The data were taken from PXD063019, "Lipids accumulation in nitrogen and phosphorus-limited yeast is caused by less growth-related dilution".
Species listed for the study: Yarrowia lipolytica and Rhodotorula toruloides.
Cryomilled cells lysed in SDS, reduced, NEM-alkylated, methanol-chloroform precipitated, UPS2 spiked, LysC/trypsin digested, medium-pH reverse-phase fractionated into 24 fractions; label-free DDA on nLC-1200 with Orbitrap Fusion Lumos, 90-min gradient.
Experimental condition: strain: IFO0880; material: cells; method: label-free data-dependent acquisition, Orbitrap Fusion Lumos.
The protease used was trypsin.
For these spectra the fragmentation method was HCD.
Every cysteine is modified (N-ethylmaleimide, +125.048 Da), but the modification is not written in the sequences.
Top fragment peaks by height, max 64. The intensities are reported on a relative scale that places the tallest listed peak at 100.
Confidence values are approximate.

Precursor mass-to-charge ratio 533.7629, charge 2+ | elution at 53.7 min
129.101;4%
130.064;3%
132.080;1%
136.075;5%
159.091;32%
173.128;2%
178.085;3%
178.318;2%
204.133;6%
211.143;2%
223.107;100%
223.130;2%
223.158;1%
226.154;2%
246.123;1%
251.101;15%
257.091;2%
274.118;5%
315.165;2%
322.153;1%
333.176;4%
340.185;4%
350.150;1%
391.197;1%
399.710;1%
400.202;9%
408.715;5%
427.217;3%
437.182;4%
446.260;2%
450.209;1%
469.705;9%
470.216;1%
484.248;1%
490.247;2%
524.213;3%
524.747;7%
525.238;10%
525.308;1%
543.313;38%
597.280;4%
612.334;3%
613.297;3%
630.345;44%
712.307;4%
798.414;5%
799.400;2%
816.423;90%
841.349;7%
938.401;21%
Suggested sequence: SYWSPLEGK
Estimated probability: 0.99
Other candidates: nothing close
Intensity explained: 82%; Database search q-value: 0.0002; Neutral mass: 1065.511 Da
Fragment ions:
y1-H2O 129.101
imm Y 136.075
imm W 159.091
y2 204.133
PL internal 211.143
a2 223.107
WS-CO internal 246.123
b2 251.101
WS internal 274.118
y3-H2O 315.165
YW-CO internal 322.153
y3 333.176
PLE internal 340.185
YW internal 350.150
y7-H2O^2+ 399.710
y7-NH3^2+ 400.202
y7^2+ 408.715
SPLE internal 427.217
b3 437.182
y4 446.260
y8^2+ 490.247
b4 524.213
y5 543.313
y6-H2O 612.334
y6 630.345
y7-H2O 798.414
y7-NH3 799.400
y7 816.423